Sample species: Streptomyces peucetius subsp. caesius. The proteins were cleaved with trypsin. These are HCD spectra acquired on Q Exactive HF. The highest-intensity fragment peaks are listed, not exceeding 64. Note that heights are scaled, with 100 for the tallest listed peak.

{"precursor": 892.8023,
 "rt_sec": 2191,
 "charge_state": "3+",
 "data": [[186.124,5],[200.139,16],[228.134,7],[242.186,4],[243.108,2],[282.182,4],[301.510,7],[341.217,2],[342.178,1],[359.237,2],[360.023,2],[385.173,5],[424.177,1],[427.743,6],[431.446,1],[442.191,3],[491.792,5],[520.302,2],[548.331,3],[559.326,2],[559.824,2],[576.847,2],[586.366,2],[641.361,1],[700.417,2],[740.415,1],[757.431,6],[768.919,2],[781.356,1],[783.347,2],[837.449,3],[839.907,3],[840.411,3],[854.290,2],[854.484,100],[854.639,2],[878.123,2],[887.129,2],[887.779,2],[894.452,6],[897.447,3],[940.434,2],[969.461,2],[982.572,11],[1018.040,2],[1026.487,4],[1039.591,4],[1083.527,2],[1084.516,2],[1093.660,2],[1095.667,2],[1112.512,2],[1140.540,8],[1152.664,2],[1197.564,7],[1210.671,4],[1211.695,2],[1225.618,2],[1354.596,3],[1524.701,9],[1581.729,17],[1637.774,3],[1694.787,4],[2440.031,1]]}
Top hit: [Carbamidomethyl]-GLNQGDRVENGPTADIKPGNNLALR
How sure: medium, 70%
Fragment annotation: [(854.484, "y8"), (1581.729, "b15"), (200.139, "a2"), (982.572, "y9"), (1140.540, "b10"), (228.134, "b2"), (1197.564, "b11"), (427.743, "y8 2+"), (757.431, "y7"), (491.792, "y9 2+"), (385.173, "int(PTAD)"), (1026.487, "b9"), (1694.787, "b16"), (1210.671, "y11"), (242.186, "int(IK)"), (897.447, "b8"), (837.449, "y8-NH3"), (548.331, "y10 2+"), (1095.667, "y10"), (1018.040, "y19 2+"), (586.366, "y5"), (887.129, "prec-NH3 3+"), (700.417, "y6"), (768.919, "y15 2+"), (243.108, "int(NQ)"), (359.237, "y3"), (641.361, "y12 2+"), (740.415, "y14 2+"), (342.178, "b3"), (781.356, "b7-NH3")]